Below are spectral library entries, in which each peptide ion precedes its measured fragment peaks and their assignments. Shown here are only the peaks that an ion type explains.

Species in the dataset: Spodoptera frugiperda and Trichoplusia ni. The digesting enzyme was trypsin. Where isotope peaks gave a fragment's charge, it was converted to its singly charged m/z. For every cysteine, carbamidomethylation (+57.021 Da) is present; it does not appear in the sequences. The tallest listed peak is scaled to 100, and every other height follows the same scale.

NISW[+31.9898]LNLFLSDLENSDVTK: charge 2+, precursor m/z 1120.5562
120.081	14	imm. F
129.102	12	y1-H2O
130.086	8	y1-NH3
147.113	15	y1
200.140	100	a2
211.108	9	b2-NH3
228.134	83	b2
248.161	17	y2
297.156	10	b3-H2O
315.165	7	b3
347.229	14	y3
375.203	8	int. NLF
419.193	17	int. ISW[+31.9898]
515.225	16	b4-H2O
533.235	23	b4
549.294	15	y5
628.313	11	b5-H2O
646.323	23	b5
663.330	22	y6
792.373	14	y7
905.458	22	y8
1020.486	15	y9
1107.518	45	y10
1220.590	23	y11
1367.666	45	y12
1480.757	9	y13
1594.803	9	y14
Estimated confidence: 90%